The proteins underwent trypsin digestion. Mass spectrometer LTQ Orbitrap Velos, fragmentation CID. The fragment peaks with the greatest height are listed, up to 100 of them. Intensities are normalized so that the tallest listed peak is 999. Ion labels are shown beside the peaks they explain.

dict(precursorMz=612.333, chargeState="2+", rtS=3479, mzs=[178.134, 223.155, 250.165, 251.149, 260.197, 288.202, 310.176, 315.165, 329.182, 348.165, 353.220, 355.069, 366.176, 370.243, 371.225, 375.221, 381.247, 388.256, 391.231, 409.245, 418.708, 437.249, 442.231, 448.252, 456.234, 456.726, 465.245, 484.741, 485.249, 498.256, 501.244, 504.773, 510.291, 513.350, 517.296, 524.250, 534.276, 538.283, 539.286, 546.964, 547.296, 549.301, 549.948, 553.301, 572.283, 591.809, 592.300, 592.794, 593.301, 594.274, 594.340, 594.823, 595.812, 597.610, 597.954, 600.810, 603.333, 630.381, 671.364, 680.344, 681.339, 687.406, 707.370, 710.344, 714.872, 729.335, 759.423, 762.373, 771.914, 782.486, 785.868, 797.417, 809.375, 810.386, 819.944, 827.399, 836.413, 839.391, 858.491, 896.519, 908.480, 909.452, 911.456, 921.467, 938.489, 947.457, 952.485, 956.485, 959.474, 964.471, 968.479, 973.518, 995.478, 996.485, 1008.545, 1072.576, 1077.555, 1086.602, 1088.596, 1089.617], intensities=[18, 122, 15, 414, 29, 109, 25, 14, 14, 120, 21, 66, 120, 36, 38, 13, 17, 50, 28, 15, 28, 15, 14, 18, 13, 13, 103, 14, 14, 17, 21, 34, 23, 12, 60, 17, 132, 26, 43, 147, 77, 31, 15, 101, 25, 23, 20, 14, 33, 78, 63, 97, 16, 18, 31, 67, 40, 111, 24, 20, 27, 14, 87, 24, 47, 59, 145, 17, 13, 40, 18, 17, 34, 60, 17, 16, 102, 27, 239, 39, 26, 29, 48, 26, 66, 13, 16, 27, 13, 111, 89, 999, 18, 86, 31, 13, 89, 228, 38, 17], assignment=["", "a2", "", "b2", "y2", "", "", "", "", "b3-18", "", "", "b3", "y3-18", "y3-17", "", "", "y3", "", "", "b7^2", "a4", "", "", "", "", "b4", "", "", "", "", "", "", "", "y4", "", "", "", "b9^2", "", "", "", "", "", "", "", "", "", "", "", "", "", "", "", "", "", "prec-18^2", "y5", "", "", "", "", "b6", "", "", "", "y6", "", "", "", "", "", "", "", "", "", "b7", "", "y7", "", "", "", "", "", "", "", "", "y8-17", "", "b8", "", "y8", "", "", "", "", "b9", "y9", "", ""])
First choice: HLDVELEQLK, probability 0.99
Mods: none
Elemental formula: C54H90N14O18
Explained intensity: 56%
Backbone bonds with an ion: 9 of 9
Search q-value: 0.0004
Observed mass: 1222.651 Da
Order not fixed by the main ion series: none